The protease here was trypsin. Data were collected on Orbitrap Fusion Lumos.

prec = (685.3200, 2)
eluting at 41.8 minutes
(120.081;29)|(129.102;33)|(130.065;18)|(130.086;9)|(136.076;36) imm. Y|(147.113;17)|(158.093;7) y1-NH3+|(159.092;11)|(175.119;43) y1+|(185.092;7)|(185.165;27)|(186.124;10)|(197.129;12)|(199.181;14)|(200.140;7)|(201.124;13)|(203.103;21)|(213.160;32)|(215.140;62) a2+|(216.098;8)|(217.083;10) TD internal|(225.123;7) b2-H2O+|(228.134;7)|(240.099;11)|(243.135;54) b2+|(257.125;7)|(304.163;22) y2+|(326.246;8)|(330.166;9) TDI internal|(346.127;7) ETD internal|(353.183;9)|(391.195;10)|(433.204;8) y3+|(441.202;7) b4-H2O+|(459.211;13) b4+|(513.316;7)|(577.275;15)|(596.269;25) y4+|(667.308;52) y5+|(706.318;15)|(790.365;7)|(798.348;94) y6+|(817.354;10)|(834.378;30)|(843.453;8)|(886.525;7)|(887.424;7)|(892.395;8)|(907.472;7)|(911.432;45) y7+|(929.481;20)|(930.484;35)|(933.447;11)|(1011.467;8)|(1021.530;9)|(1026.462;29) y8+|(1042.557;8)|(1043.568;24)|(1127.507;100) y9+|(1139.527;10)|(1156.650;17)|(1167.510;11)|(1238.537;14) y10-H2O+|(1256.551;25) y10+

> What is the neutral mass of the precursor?
1368.625 Da, from (m/z − 1.00728) × 2.

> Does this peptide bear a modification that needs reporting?
Negative.

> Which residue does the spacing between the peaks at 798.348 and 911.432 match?
A gap of 113.084 fits leucine or isoleucine (L/I), residue mass 113.084.

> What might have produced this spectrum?
IETDIMAYEER, probability 0.99

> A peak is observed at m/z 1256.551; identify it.
The peak at m/z 1256.551 is assigned to y10+, which represents the last 10 residues (ETDIMAYEER), charge 1+.

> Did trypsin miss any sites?
None present.